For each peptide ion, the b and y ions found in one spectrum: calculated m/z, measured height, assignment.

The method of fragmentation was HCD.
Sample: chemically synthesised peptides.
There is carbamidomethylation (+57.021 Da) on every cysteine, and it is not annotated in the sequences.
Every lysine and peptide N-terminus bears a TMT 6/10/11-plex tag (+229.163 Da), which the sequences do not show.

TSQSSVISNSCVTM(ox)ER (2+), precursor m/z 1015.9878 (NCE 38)
pico 175.12 intens. 887 <y1>
pico 304.16 intens. 330 <y2>
pico 331.22 intens. 814 <b1>
pico 418.25 intens. 495 <b2>
pico 546.31 intens. 577 <b3>
pico 552.24 intens. 52 <y4>
pico 633.34 intens. 412 <b4>
pico 720.37 intens. 855 <b5>
pico 819.44 intens. 1000 <b6>
pico 932.53 intens. 752 <b7>
pico 1019.56 intens. 278 <b8>
pico 1133.60 intens. 144 <b9>
pico 1212.53 intens. 52 <y10>
pico 1220.63 intens. 93 <b10>
pico 1380.66 intens. 72 <b11>
pico 1700.76 intens. 52 <y15>

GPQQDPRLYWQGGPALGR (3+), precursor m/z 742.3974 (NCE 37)
pico 175.12 intens. 60 <y1>
pico 232.14 intens. 20 <y2>
pico 287.19 intens. 60 <b1>
pico 512.30 intens. 40 <b3>
pico 570.34 intens. 20 <y6>
pico 627.36 intens. 70 <y7>
pico 640.36 intens. 50 <b4>
pico 687.38 intens. 10 <y12 2+>
pico 735.90 intens. 1000 <y13 2+>
pico 755.39 intens. 610 <b5>
pico 856.94 intens. 10 <b13 2+>
pico 857.44 intens. 10 <y15 2+>
pico 941.50 intens. 50 <y9>
pico 1104.56 intens. 30 <y10>
pico 1217.64 intens. 30 <y11>

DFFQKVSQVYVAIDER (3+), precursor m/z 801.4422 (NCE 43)
pico 175.12 intens. 380 <y1>
pico 304.16 intens. 1000 <y2>
pico 345.20 intens. 270 <b1>
pico 419.19 intens. 40 <y3>
pico 492.27 intens. 100 <b2>
pico 532.27 intens. 10 <y4>
pico 562.83 intens. 140 <b5 2+>
pico 603.31 intens. 40 <y5>
pico 612.36 intens. 80 <b6 2+>
pico 639.33 intens. 70 <b3>
pico 655.88 intens. 70 <b7 2+>
pico 702.38 intens. 30 <y6>
pico 719.91 intens. 180 <b8 2+>
pico 767.39 intens. 70 <b4>
pico 769.44 intens. 90 <b9 2+>
pico 850.97 intens. 40 <b10 2+>
pico 865.44 intens. 30 <y7>
pico 964.51 intens. 20 <y8>
pico 1092.57 intens. 10 <y9>
pico 1124.65 intens. 10 <b5>
pico 1179.60 intens. 30 <y10>
pico 1278.67 intens. 20 <y11>

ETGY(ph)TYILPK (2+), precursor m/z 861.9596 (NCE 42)
pico 359.21 intens. 310 <b1>
pico 376.28 intens. 290 <y1>
pico 460.26 intens. 110 <b2>
pico 473.33 intens. 1000 <y2>
pico 517.28 intens. 150 <b3>
pico 586.41 intens. 170 <y3>
pico 699.50 intens. 30 <y4>
pico 760.31 intens. 120 <b4>
pico 861.36 intens. 110 <b5>
pico 862.56 intens. 10 <y5>
pico 963.61 intens. 10 <y6>
pico 1024.42 intens. 150 <b6>
pico 1137.51 intens. 80 <b7>
pico 1250.59 intens. 20 <b8>

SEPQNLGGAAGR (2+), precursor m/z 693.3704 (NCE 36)
pico 175.12 intens. 200 <y1>
pico 232.14 intens. 20 <y2>
pico 303.18 intens. 30 <y3>
pico 317.20 intens. 200 <b1>
pico 431.24 intens. 20 <y5>
pico 446.24 intens. 650 <b2>
pico 470.75 intens. 30 <y10 2+>
pico 488.26 intens. 130 <y6>
pico 601.34 intens. 80 <y7>
pico 671.36 intens. 150 <b4>
pico 715.38 intens. 80 <y8>
pico 785.40 intens. 270 <b5>
pico 843.44 intens. 60 <y9>
pico 898.48 intens. 120 <b6>
pico 940.50 intens. 1000 <y10>
pico 955.50 intens. 50 <b7>
pico 1012.53 intens. 80 <b8>
pico 1069.54 intens. 120 <y11>
pico 1083.56 intens. 110 <b9>
pico 1154.60 intens. 50 <b10>

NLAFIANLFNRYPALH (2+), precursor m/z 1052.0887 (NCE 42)
pico 156.08 intens. 550 <y1>
pico 269.16 intens. 180 <y2>
pico 340.20 intens. 30 <y3>
pico 344.21 intens. 1000 <b1>
pico 437.25 intens. 210 <y4>
pico 457.30 intens. 610 <b2>
pico 528.33 intens. 810 <b3>
pico 600.31 intens. 60 <y5>
pico 675.40 intens. 580 <b4>
pico 752.44 intens. 70 <b11 2+>
pico 756.42 intens. 30 <y6>
pico 788.49 intens. 270 <b5>
pico 859.52 intens. 170 <b6>
pico 870.46 intens. 50 <y7>
pico 882.49 intens. 20 <b13 2+>
pico 918.01 intens. 30 <b14 2+>
pico 973.57 intens. 170 <b7>
pico 974.55 intens. 80 <b15 2+>
pico 1017.53 intens. 20 <y8>
pico 1086.65 intens. 60 <b8>
pico 1130.61 intens. 30 <y9>
pico 1233.72 intens. 20 <b9>
pico 1244.65 intens. 30 <y10>
pico 1315.69 intens. 90 <y11>
pico 1428.77 intens. 30 <y12>
pico 1575.84 intens. 40 <y13>
pico 1646.88 intens. 30 <y14>

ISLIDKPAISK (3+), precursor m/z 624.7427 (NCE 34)
pico 343.25 intens. 150 <b1>
pico 372.74 intens. 10 <y5 2+>
pico 376.28 intens. 40 <y1>
pico 430.29 intens. 60 <b2>
pico 463.31 intens. 120 <y2>
pico 543.37 intens. 70 <b3>
pico 551.37 intens. 1000 <y6 2+>
pico 564.87 intens. 300 <b6 2+>
pico 576.39 intens. 50 <y3>
pico 608.89 intens. 80 <y7 2+>
pico 613.40 intens. 30 <b7 2+>
pico 647.43 intens. 30 <y4>
pico 648.92 intens. 100 <b8 2+>
pico 656.45 intens. 50 <b4>
pico 665.43 intens. 60 <y8 2+>
pico 705.46 intens. 60 <b9 2+>
pico 721.97 intens. 40 <y9 2+>
pico 744.48 intens. 220 <y5>
pico 748.98 intens. 30 <b10 2+>
pico 765.49 intens. 220 <y10 2+>
pico 771.48 intens. 350 <b5>

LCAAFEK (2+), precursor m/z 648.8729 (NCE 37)
pico 343.25 intens. 740 <b1>
pico 376.28 intens. 1000 <y1>
pico 503.28 intens. 580 <b2>
pico 505.32 intens. 460 <y2>
pico 574.32 intens. 480 <b3>
pico 645.36 intens. 640 <b4>
pico 652.39 intens. 540 <y3>
pico 723.42 intens. 450 <y4>
pico 792.43 intens. 280 <b5>
pico 794.46 intens. 430 <y5>
pico 921.47 intens. 370 <b6>
pico 954.49 intens. 700 <y6>

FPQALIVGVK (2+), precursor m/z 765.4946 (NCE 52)
pico 376.28 intens. 590 <y1>
pico 377.24 intens. 1000 <b1>
pico 474.29 intens. 90 <b2>
pico 475.34 intens. 110 <y2>
pico 532.37 intens. 320 <y3>
pico 577.38 intens. 10 <y9 2+>
pico 602.35 intens. 320 <b3>
pico 631.43 intens. 160 <y4>
pico 673.39 intens. 260 <b4>
pico 744.52 intens. 40 <y5>
pico 786.47 intens. 110 <b5>
pico 899.56 intens. 20 <b6>

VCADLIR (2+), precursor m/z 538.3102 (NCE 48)
pico 175.12 intens. 880 <y1>
pico 288.20 intens. 80 <y2>
pico 329.24 intens. 230 <b1>
pico 401.29 intens. 470 <y3>
pico 489.27 intens. 200 <b2>
pico 516.31 intens. 40 <y4>
pico 560.31 intens. 130 <b3>
pico 587.35 intens. 30 <y5>
pico 675.33 intens. 1000 <b4>
pico 747.38 intens. 40 <y6>
pico 788.42 intens. 70 <b5>

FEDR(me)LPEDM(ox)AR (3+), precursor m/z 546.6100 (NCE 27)
pico 175.12 intens. 180 <y1>
pico 246.16 intens. 100 <y2>
pico 367.66 intens. 180 <y6 2+>
pico 393.19 intens. 330 <y3>
pico 396.22 intens. 380 <b4 2+>
pico 452.76 intens. 140 <b5 2+>
pico 506.28 intens. 510 <b2>
pico 509.26 intens. 500 <y8 2+>
pico 565.81 intens. 160 <b7 2+>
pico 566.77 intens. 1000 <y9 2+>
pico 621.31 intens. 370 <b3>
pico 623.32 intens. 1000 <b8 2+>
pico 696.84 intens. 110 <b9 2+>
pico 734.31 intens. 140 <y6>